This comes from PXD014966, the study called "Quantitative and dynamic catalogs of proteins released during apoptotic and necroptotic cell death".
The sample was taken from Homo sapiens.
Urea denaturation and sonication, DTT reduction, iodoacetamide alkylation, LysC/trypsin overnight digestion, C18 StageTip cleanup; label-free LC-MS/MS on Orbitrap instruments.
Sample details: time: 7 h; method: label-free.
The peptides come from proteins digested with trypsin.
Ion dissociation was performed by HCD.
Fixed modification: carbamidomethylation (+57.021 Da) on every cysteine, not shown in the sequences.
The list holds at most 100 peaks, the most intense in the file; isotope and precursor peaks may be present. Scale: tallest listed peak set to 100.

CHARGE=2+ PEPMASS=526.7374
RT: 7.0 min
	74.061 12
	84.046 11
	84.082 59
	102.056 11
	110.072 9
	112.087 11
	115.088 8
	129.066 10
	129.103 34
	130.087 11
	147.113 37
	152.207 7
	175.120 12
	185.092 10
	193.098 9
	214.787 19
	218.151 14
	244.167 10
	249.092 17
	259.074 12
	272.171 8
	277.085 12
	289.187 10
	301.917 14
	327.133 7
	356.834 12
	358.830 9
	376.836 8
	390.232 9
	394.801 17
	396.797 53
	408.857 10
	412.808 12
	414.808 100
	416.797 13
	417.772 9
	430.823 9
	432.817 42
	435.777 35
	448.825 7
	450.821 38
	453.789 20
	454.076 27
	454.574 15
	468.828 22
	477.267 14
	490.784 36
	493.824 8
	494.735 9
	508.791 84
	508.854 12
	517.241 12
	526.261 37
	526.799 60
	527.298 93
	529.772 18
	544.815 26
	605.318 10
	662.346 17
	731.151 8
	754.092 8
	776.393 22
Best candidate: M(ox)ENGQSTAAK
ID confidence: 99%
Modified residues: oxidation on M1 | Calculated monoisotopic mass: 1051.4604 Da | Mass error: -0.2 ppm | Explained intensity: 24% | Cleavages seen: 8 of 9 | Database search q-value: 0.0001 | Species: Homo sapiens | Precursor neutral mass: 1051.460 Da | Residues whose order the peaks leave open: M1-E2
Ion assignments: y_1 +K = 147.113 | y_2 +A = 218.151 | y_3 +A = 289.187 | y_4 +T = 390.232 | y_5 +S = 477.267 | y_6 +Q = 605.318 | y_7 +G = 662.346 | y_8 +N = 776.393 | b_2 +M(ox)E = 277.085 | y_1-H2O = 129.103 | y_1-NH3 = 130.087 | b_2-H2O = 259.074 | a_2 = 249.092 | p-CH4SO++ = 494.735 | imm T = 74.061 | imm E-H2O = 84.046 | imm K-NH3 = 84.082 | imm E = 102.056